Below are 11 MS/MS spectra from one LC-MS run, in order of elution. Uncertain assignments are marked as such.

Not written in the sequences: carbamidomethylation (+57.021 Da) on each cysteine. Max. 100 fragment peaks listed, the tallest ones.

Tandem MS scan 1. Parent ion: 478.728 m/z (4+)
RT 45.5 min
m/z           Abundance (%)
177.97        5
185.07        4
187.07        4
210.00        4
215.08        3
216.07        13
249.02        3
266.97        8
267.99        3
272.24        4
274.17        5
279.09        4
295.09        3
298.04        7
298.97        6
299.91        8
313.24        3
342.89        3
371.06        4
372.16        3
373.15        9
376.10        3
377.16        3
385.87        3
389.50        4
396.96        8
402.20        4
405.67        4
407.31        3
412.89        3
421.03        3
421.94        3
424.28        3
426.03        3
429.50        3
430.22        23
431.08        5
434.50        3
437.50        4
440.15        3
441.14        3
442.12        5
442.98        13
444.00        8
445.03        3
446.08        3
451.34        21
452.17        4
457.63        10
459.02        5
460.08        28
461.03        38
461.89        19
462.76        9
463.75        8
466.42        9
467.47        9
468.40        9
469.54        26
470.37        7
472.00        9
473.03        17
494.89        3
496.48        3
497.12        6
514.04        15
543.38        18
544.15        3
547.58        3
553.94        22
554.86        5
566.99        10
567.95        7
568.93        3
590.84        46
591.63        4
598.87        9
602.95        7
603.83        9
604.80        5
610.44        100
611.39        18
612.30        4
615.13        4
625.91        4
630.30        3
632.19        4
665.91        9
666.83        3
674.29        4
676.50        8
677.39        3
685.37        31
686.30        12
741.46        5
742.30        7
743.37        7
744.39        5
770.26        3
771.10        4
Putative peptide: FAHKDEEYDSM[+15.9949]LGVVR (confidence 0.90); FAH[+15.9949]KDEEYDSMLGVVR (confidence 0.05)
Mods: oxidation on M11; Explained intensity: 10%; Precursor neutral mass: 1910.883 Da
Peak annotations (first sequence): 274.17 is y2, 373.15 is y3, 430.22 is y4, 431.08 is y4 iso1, 543.38 is y5, 685.37 is b11^2

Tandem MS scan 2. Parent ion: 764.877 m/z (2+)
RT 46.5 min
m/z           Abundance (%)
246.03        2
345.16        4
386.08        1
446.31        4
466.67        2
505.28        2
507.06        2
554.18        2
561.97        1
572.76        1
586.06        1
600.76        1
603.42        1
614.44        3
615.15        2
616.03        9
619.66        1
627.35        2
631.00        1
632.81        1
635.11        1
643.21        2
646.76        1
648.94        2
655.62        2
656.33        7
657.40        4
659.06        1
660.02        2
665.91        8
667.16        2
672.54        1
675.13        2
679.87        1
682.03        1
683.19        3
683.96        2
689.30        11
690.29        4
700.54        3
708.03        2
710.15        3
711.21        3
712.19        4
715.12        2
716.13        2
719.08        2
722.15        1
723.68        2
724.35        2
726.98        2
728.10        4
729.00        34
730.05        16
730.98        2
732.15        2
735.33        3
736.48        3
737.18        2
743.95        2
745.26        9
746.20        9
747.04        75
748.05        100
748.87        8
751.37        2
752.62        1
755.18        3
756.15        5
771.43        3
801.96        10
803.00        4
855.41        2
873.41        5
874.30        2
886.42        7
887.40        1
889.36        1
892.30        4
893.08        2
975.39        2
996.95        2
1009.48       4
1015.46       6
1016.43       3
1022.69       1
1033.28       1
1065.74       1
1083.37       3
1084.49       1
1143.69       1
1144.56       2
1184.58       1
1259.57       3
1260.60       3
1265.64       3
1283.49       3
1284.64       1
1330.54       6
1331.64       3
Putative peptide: VVADEEDDPLTVAR (confidence 0.90)
Mods: none; Explained intensity: 17%; Precursor neutral mass: 1527.739 Da
Peak annotations: 345.16 is y3, 446.31 is y4, 643.21 is b6, 656.33 is y6, 657.40 is y6 iso1, 665.91 is y12^2, 771.43 is y7, 873.41 is b8, 874.30 is b8 iso1, 886.42 is y8, 887.40 is y8 iso1, 1015.46 is y9, 1016.43 is y9 iso1, 1083.37 is b10, 1084.49 is b10 iso1, 1144.56 is y10, 1259.57 is y11, 1260.60 is y11 iso1, 1265.64 is b12-18, 1283.49 is b12, 1284.64 is b12 iso1, 1330.54 is y12, 1331.64 is y12 iso1

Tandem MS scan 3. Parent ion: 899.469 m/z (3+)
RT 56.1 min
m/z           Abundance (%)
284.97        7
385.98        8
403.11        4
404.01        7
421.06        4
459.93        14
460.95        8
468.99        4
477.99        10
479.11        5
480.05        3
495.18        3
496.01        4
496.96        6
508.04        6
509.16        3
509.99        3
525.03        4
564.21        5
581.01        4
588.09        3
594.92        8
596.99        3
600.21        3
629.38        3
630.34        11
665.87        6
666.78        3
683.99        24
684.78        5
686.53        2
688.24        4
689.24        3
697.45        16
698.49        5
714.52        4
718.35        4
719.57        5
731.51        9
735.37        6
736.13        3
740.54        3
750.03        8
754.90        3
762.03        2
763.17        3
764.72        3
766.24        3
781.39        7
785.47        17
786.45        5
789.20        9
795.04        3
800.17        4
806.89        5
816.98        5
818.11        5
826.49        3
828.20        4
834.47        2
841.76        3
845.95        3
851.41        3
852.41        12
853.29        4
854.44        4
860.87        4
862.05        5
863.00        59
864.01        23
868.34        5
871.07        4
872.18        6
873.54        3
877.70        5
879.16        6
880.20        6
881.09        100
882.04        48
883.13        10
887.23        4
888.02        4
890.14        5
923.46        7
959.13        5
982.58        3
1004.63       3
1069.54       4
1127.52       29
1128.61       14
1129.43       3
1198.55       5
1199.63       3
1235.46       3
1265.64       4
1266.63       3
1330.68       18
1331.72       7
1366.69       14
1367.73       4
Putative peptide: AAAADPAAAAAPPAAAAPAAPAPAVSLDETK (confidence 0.90)
Mods: none; Explained intensity: 23%; Precursor neutral mass: 2695.385 Da
Peak annotations: 594.92 is b15^2, 630.34 is b16^2, 683.99 is y14^2, 754.90 is y16^2, 781.39 is b10, 785.47 is b20^2, 852.41 is b11, 853.29 is b11 iso1, 1127.52 is y11, 1128.61 is y11 iso1, 1198.55 is y12, 1199.63 is y12 iso1, 1330.68 is b17, 1331.72 is b17 iso1, 1366.69 is y14, 1367.73 is y14 iso1

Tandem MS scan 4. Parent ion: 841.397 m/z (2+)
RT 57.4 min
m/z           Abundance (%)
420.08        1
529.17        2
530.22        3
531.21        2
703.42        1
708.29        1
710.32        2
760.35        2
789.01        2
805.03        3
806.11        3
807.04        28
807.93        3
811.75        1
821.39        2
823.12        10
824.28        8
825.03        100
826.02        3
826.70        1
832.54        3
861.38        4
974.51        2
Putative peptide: M[+15.9949]SNMDLLTGTQGEIR (confidence 0.55); MSNM[+15.9949]DLLTGTQGEIR (confidence 0.30)
Precursor neutral mass: 1680.779 Da
Peak annotations (first sequence): 703.42 is y6, 708.29 is b6, 760.35 is y7, 821.39 is b7, 832.54 is p-18^2, 861.38 is y8

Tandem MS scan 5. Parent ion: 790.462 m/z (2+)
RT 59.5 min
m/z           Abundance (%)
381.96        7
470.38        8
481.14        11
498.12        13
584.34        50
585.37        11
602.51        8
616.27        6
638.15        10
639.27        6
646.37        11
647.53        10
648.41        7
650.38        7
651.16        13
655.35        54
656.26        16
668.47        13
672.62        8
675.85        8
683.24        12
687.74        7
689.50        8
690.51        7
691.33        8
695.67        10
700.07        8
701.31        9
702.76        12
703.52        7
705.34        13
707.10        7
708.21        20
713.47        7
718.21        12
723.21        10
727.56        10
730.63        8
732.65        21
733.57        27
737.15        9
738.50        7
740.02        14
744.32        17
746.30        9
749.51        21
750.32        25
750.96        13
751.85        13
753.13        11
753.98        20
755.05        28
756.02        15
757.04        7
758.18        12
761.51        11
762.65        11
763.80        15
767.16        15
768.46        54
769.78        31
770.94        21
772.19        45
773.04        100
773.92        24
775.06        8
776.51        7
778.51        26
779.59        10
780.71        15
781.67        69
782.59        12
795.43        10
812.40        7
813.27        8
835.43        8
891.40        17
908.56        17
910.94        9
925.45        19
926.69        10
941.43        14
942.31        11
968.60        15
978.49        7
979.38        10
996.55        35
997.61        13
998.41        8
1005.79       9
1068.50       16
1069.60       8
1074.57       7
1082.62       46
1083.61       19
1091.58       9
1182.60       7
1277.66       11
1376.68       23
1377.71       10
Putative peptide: AVNNVNSIIAPALVGK (confidence 0.99)
Mods: none; Explained intensity: 33%; Precursor neutral mass: 1578.909 Da
Peak annotations: 481.14 is b5-17, 498.12 is b5, 584.34 is y6, 585.37 is y6 iso1, 655.35 is y7, 656.26 is y7 iso1, 705.34 is y14^2, 755.05 is y15^2, 768.46 is y8, 781.67 is p-18^2, 812.40 is b8, 925.45 is b9, 968.60 is y10, 978.49 is b10-18, 996.55 is b10, 997.61 is b10 iso1, 1082.62 is y11, 1083.61 is y11 iso1, 1277.66 is b13, 1376.68 is b14, 1377.71 is b14 iso1

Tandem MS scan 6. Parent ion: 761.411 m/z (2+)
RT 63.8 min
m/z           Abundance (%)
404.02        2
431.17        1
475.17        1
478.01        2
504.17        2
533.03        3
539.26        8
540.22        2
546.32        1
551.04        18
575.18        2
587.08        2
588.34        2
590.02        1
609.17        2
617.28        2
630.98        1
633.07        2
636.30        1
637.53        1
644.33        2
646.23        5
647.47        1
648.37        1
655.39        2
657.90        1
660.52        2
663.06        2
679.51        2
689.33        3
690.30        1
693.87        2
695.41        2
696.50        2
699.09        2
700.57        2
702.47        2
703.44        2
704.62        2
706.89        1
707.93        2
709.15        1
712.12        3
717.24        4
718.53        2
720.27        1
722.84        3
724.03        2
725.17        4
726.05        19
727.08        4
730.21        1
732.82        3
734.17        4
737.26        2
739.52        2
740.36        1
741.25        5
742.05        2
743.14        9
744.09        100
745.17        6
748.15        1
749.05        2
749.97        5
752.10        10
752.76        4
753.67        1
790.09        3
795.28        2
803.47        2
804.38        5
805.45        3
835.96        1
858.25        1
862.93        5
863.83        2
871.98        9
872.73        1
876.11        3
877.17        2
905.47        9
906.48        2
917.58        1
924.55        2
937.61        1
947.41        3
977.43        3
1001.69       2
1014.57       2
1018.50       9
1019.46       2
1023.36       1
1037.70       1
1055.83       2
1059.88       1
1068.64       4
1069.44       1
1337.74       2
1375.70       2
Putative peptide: IADGFLTSEALTGVK (confidence 0.90)
Mods: none; Explained intensity: 12%; Precursor neutral mass: 1520.807 Da
Peak annotations: 504.17 is b5, 588.34 is y6, 617.28 is b6, 752.10 is p-18^2, 804.38 is y8, 905.47 is y9, 906.48 is y9 iso1, 977.43 is a10, 1018.50 is y10, 1019.46 is y10 iso1

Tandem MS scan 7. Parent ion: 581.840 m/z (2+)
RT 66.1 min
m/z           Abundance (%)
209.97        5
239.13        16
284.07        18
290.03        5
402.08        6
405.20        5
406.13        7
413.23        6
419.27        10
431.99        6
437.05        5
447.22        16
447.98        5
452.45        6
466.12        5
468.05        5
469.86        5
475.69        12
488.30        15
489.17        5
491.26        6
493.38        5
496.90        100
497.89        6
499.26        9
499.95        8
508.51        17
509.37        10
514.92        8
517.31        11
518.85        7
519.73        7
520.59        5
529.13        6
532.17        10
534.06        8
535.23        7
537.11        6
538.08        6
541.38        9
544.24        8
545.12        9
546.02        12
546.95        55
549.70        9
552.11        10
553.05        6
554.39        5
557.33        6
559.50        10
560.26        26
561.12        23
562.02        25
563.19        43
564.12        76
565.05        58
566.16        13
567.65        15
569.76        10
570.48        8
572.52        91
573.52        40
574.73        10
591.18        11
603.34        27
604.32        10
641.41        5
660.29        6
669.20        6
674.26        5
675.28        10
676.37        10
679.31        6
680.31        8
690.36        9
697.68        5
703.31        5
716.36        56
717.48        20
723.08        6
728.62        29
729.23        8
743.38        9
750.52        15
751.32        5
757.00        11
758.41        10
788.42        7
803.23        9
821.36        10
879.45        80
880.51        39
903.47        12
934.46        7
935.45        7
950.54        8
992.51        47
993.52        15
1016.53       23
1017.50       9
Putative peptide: GILYIDEVIK (confidence 0.99)
Mods: none; Explained intensity: 41%; Precursor neutral mass: 1161.665 Da
Peak annotations: 284.07 is b3, 419.27 is a4, 447.22 is b4, 488.30 is y4, 489.17 is y4 iso1, 496.90 is y8^2, 560.26 is b5, 572.52 is p-18^2, 603.34 is y5, 604.32 is y5 iso1, 675.28 is b6, 716.36 is y6, 717.48 is y6 iso1, 879.45 is y7, 880.51 is y7 iso1, 903.47 is b8, 992.51 is y8, 993.52 is y8 iso1, 1016.53 is b9, 1017.50 is b9 iso1

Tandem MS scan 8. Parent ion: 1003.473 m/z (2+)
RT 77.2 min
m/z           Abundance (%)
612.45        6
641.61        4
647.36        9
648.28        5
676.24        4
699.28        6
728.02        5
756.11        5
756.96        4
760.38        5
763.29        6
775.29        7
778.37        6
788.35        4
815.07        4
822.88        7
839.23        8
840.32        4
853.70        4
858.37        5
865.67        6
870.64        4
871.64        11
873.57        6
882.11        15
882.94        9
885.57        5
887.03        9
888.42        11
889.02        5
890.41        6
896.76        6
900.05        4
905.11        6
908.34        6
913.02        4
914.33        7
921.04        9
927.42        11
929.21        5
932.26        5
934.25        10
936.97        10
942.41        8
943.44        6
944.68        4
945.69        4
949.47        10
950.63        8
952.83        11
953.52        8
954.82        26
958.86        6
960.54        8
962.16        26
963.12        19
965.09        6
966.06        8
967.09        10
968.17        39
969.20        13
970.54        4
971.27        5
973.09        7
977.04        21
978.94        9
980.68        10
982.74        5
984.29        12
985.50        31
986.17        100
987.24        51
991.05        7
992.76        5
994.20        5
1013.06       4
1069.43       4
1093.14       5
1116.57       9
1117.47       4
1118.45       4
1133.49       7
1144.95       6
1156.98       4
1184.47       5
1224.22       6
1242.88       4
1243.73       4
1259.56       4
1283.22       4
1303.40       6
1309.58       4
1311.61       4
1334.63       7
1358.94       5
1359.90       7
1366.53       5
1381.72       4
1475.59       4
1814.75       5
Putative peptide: NDEMGTELIDQLTLEER (confidence 0.90)
Mods: none; Explained intensity: 8%; Precursor neutral mass: 2004.931 Da
Peak annotations: 647.36 is y5, 888.42 is y7, 890.41 is b8, 985.50 is b9-18, 1116.57 is y9, 1117.47 is y9 iso1, 1814.75 is b16-17

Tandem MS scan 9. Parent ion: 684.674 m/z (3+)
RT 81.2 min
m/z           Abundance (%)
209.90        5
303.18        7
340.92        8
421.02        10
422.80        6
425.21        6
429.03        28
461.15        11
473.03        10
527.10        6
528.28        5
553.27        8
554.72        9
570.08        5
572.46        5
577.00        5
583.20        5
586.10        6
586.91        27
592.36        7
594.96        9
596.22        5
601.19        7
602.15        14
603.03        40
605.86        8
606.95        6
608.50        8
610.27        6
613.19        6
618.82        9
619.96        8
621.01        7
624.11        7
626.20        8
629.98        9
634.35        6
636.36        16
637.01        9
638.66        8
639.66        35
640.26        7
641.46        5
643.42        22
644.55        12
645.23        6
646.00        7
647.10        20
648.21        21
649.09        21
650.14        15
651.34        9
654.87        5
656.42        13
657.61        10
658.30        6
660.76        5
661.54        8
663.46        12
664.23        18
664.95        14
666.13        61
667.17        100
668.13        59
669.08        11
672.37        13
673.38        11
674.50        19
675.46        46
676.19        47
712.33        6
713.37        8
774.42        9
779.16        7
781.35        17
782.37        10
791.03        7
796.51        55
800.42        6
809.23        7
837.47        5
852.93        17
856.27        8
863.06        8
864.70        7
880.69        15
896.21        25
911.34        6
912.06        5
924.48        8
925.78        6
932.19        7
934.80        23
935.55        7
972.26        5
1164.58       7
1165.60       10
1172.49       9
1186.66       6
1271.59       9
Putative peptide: IAYLPDPAMEAVLDQYSR (confidence 0.99)
Mods: none; Explained intensity: 17%; Precursor neutral mass: 2051.000 Da
Peak annotations: 425.21 is y3, 461.15 is b4, 553.27 is y4, 586.91 is b11^2, 636.36 is b12^2, 781.35 is y6, 782.37 is y6 iso1, 796.51 is y14^2, 852.93 is y15^2, 896.21 is b16^2, 934.80 is y16^2, 1172.49 is b11, 1271.59 is b12

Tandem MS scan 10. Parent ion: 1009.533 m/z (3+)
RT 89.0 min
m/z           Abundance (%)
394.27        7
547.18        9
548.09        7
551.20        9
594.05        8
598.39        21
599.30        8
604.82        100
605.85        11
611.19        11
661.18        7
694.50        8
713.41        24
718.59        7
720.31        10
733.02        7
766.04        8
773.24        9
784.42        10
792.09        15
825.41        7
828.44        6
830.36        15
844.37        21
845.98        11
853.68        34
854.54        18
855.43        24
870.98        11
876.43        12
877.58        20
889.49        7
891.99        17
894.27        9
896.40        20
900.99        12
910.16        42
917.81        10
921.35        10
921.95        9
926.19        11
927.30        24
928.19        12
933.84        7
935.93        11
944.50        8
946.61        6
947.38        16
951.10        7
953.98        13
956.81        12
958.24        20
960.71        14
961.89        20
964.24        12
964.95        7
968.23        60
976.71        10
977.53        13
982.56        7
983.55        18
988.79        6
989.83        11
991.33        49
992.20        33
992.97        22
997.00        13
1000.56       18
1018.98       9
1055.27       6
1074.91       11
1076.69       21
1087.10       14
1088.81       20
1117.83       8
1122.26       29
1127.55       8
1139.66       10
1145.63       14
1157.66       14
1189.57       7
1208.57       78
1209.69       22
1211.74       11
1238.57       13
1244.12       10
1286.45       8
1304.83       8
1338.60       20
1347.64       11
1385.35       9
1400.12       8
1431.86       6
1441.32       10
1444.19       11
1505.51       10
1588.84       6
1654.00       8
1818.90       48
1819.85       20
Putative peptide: FGQSPVFIASTLVEDGGLPQGAAADPAGLIK (confidence 0.99)
Mods: none; Explained intensity: 38%; Precursor neutral mass: 3025.577 Da
Peak annotations: 598.39 is y6, 604.82 is y13^2, 713.41 is y7, 718.59 is y16^2, 784.42 is y8, 825.41 is b16^2, 844.37 is b17-18^2, 853.68 is b17^2, 855.43 is y9, 876.43 is b8, 900.99 is b18-18^2, 910.16 is b18^2, 946.61 is y20^2, 947.38 is b9, 983.55 is y11, 997.00 is y21^2, 1122.26 is b23^2, 1157.66 is b24^2, 1208.57 is y13, 1209.69 is y13 iso1, 1347.64 is b13 or y28^2, 1818.90 is b18, 1819.85 is b18 iso1

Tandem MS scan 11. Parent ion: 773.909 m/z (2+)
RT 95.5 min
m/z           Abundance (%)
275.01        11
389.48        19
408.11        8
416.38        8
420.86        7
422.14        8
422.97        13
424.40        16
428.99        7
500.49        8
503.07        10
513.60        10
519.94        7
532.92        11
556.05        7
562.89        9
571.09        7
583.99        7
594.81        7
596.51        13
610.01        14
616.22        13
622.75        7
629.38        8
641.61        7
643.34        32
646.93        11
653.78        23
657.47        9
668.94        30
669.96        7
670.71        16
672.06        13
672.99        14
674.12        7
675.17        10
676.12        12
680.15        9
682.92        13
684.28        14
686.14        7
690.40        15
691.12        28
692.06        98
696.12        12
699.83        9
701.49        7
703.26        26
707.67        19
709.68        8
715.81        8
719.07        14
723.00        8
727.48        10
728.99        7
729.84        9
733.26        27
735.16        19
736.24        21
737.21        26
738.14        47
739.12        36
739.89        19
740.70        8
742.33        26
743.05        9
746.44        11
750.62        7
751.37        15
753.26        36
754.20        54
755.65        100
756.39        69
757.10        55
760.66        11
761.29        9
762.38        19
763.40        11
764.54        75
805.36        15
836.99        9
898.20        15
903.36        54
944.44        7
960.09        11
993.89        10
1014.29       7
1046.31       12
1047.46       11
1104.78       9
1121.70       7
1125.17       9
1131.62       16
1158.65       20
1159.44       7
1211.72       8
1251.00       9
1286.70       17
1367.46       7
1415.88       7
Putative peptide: [+42.0106]-M[+15.9949]ILGGLVDSLTGANK (confidence 0.90)
Mods: acetylation on the N-terminus and oxidation on M1; Explained intensity: 14%; Precursor neutral mass: 1545.803 Da
Peak annotations: 275.01 is a2, 416.38 is b3, 643.34 is b6, 690.40 is y7, 742.33 is b7, 764.54 is p-18^2, 805.36 is y8, 944.44 is b9, 1131.62 is y12, 1158.65 is b11, 1286.70 is b13

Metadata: Only two runs are present: one labelled as a control and one labelled 'PDSSalt', probably a salt treatment or a different sample type. Protease used: trypsin. Frag. method: CID. MS2 resolution: low (0.5 m/z tolerance).